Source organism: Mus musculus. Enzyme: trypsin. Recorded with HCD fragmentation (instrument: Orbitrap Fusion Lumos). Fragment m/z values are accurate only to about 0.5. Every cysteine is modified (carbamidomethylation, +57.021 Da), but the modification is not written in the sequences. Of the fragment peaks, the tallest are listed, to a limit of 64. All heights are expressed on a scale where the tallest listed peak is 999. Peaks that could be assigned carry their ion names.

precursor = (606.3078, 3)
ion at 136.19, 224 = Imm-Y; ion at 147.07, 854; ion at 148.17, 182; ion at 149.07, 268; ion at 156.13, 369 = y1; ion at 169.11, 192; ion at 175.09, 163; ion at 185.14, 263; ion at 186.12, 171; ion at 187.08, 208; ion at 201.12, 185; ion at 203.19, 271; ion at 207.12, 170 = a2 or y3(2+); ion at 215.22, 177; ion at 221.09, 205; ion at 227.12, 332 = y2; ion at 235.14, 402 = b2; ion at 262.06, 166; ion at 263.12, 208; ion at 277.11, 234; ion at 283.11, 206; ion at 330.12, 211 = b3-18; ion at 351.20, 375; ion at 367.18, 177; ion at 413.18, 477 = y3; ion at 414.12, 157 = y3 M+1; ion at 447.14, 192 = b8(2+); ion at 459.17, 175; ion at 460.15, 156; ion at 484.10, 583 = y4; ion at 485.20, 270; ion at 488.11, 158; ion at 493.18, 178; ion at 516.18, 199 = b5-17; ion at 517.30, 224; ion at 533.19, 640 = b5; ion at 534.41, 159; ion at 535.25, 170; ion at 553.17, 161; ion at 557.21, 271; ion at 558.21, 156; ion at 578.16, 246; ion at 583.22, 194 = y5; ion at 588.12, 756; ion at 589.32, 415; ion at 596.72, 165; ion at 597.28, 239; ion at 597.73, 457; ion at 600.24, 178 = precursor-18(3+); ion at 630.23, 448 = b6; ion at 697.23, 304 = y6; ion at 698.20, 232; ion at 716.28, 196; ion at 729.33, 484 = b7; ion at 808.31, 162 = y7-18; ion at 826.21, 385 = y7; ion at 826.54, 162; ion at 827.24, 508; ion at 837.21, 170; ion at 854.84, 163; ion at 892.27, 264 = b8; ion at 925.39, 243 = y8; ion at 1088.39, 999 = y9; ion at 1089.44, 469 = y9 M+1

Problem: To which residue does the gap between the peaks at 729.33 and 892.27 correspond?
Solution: Gap: 162.94 | Match: tyrosine (Y) | Residue mass: 163.06

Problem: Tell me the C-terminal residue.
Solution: Histidine (H)

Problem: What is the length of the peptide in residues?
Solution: Residues: 16.

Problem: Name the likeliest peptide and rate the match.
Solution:
- FSIANPVYVENVAWAH [99%]

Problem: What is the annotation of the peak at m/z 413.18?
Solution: Ion: y3. m/z: 413.18. Corresponds to the last 3 residues (WAH), charge 1+.

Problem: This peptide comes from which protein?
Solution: 3 beta-hydroxysteroid dehydrogenase/Delta 5-->4-isomerase type 1 (Hsd3b1, P24815), residues 218 to 233.

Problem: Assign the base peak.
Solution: For m/z 1088.39, the assignment is y9: the last 9 residues (YVENVAWAH), charge 1+.

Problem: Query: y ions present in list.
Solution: y1, y2, y3, y4, y5, y6, y7, y8 and y9.